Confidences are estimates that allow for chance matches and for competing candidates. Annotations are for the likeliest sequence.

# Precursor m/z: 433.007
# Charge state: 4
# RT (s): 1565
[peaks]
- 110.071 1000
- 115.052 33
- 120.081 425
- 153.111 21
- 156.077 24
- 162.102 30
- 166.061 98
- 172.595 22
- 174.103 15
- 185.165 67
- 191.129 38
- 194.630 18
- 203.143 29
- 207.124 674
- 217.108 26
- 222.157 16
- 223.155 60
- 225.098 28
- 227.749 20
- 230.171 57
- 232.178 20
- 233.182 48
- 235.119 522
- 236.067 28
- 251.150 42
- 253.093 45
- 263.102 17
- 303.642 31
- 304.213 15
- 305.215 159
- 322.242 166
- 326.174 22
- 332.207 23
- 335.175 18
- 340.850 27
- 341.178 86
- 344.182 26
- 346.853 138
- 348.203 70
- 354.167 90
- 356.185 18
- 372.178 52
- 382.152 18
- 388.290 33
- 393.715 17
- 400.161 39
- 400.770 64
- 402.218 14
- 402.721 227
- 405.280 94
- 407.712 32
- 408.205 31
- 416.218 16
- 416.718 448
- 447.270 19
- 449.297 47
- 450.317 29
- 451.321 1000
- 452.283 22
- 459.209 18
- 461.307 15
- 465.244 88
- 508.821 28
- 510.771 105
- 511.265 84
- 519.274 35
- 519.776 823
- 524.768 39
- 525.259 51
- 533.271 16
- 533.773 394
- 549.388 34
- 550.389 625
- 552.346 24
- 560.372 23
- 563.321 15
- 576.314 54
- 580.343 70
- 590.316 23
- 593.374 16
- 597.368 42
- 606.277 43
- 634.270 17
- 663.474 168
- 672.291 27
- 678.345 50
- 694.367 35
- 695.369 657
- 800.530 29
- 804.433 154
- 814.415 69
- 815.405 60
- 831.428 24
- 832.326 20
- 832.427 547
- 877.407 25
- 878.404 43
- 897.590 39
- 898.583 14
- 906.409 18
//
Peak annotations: y1 +K(+304.21) (451.321), y2 +V (550.389), y3 +I (663.474), y4 +H (800.530), y4(2+) (400.770), y5 +P (897.590), y5(2+) (449.297), b2 +(+304.21)-QF (580.343), b3 +D (695.369), b4 +H (832.427), b4(2+) (416.718), b5(2+) +P (465.244), b6(2+) +H (533.773), b6(3+) (356.185), b7(2+) +I (590.316), b2-NH3 (563.321), b3-NH3 (678.345), b4-H2O (814.415), b4-NH3 (815.405), b4-H2O(2+) (407.712), b4-NH3(2+) (408.205), b6-H2O(2+) (524.768), b6-NH3(2+) (525.259), a1 (405.280), a2 (552.346), a4 (804.433), int. HP-CO (207.124), int. HI-CO (223.155), int. DH-CO (225.098), int. HP (235.119), int. HI (251.150), int. DH (253.093), int. FD (263.102), int. PHI (348.203), int. HPH (372.178), int. FDH (400.161), int. PHIV (447.270), Imm-H (110.071), Imm-F (120.081), intact tag (305.215)
Match: (+304.21)-QFDHPHIVK(+304.21) (0.99)
Modifications: a TMTpro tag on the N-terminus and a TMTpro tag on K9 | Chemical formula: C68[13C]14H127N17[15N]4O19 | Monoisotopic mass: 1727.9968 Da | Bond coverage: 7 of 8 | Protein: Focal adhesion kinase 1 (PTK2, Q05397) | Location: 477-485 | Precursor neutral mass: 1727.999 Da | Order not fixed by the main ion series: Q1-F2

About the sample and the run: Sample origin: Homo sapiens. The sample: material: cells. Proteins were cut into peptides with trypsin. These are HCD spectra.